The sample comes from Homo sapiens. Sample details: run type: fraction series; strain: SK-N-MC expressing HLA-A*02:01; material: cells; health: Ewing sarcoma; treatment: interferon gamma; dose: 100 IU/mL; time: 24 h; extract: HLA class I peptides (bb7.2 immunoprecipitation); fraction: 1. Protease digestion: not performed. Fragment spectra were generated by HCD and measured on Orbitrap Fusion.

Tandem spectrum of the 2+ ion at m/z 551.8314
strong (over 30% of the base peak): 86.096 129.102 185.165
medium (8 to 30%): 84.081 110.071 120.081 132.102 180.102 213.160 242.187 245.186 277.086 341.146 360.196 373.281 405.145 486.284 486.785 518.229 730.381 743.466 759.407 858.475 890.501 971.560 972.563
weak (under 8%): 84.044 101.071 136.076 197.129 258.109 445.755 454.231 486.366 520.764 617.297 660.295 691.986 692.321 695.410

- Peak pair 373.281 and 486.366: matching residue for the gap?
  That is a gap of 113.085, so it matches leucine or isoleucine (L/I) (residue mass 113.084).

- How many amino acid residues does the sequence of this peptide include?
  Its length is 9 residues.

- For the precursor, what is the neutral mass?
  1101.648 Da, from (m/z − 1.00728) × 2.

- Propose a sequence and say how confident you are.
  #1 VLM(+15.99)EQIKLL (0.99)

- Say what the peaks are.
  y1 (132.102), y2 (245.186), y3 (373.281), y4 (486.366), y6 (743.466), y7 (890.501), y7^2 (445.755), b2 (213.160), b3 (360.196), b5 (617.297), b6 (730.381), b7 (858.475), b8 (971.560), b8^2 (486.284), a2 (185.165), int(IK) (242.187), int(EQ) (258.109), int(M(+15.99)E) (277.086), int(M(+15.99)EQ) (405.145), int(LM(+15.99)EQ) (518.229), Imm-E-H2O (84.044), Imm-K-NH3 (84.081), Imm-L/I (86.096), Imm-Q (101.071), b8^2+i (486.785), b8+i (972.563)

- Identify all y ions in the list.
  y1, y2, y3, y4, y6 and y7.

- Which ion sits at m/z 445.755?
  Peak m/z 445.755 -> y7^2: the last 7 residues (MEQIKLL), charge 2+.

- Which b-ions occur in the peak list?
  b2, b3, b5, b6, b7 and b8.

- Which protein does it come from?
  RANBP2-like and GRIP domain-containing protein 1 (RGPD1, P0DJD0), residues 1666 to 1674; the same sequence is also encoded elsewhere (other genes: 5).